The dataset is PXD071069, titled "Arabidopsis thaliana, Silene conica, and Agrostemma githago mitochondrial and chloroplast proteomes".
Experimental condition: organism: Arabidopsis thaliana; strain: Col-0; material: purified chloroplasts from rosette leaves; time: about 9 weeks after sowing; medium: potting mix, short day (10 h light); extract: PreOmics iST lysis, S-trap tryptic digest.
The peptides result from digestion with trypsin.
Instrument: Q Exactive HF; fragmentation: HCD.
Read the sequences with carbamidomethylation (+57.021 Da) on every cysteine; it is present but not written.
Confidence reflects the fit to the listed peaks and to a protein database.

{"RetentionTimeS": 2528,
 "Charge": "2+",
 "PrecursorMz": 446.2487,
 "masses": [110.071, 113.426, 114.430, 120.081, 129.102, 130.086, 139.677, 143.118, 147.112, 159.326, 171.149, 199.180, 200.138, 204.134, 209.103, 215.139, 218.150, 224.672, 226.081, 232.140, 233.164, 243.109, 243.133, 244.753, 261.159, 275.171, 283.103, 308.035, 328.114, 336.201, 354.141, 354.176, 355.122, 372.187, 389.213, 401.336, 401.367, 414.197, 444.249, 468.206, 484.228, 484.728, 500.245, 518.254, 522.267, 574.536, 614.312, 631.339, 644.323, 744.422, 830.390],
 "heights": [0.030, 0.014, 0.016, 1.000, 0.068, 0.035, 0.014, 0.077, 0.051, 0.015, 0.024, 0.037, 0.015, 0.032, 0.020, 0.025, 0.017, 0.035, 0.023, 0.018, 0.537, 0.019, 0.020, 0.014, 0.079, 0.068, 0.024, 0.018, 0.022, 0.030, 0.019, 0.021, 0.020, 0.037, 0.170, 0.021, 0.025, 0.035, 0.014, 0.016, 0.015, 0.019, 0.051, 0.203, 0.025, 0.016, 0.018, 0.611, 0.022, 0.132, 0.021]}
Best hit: FLIENGAK (confident, 99%)
Elemental formula: C41H66N10O12; Error: -3.7 ppm; Share of listed intensity explained: 82%
Peak assignments:
* 120.081 = immonium F
* 129.102 = y1-H2O
* 130.086 = y1-NH3
* 147.112 = y1
* 200.138 = y2-H2O
* 215.139 = internal IE-CO
* 218.150 = y2
* 233.164 = a2
* 243.109 = internal NGA
* 243.133 = internal IE
* 261.159 = b2
* 275.171 = y3
* 372.187 = y4-NH3
* 389.213 = y4
* 414.197 = internal IENG
* 500.245 = y5-H2O
* 518.254 = y5
* 614.312 = y6-NH3
* 631.339 = y6
* 744.422 = y7